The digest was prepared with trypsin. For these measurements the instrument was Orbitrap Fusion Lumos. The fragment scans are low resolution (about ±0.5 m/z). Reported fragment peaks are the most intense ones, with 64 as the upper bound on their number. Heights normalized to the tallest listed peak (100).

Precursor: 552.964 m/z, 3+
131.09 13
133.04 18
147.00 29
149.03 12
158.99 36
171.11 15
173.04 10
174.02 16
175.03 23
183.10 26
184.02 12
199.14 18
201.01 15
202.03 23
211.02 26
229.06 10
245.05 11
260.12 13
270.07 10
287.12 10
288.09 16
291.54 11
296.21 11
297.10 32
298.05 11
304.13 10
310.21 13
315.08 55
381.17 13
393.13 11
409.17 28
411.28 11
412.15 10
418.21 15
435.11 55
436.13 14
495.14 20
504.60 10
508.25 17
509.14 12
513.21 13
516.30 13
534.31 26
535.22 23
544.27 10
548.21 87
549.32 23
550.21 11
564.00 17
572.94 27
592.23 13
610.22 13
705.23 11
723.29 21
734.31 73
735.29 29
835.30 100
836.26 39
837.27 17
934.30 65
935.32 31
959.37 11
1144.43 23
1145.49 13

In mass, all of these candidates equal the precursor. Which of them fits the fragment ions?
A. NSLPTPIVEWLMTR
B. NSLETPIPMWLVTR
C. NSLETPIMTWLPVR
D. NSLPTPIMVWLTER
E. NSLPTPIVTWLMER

NSLPTPIVTWLMER, labeled E. The b and y ions that match come to 12 for A, 5 for B, 4 for C, 12 for D and 16 for E.

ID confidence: 99%
Marked peaks: 158.99: W immonium, 174.02: a2, 175.03: y1, 202.03: b2, 287.12: a3, 297.10: b3-H2O, 304.13: y2, 315.08: b3, 435.11: y3, 436.13: y3+i, 495.14: b5-H2O, 513.21: b5, 548.21: y4, 549.32: y4+i, 572.94: y9²⁺, 592.23: b6-H2O, 610.22: b6, 723.29: b7, 734.31: y5, 735.29: y5+i, 835.30: y6, 836.26: y6+i, 934.30: y7, 935.32: y7+i, 1144.43: y9, 1145.49: y9+i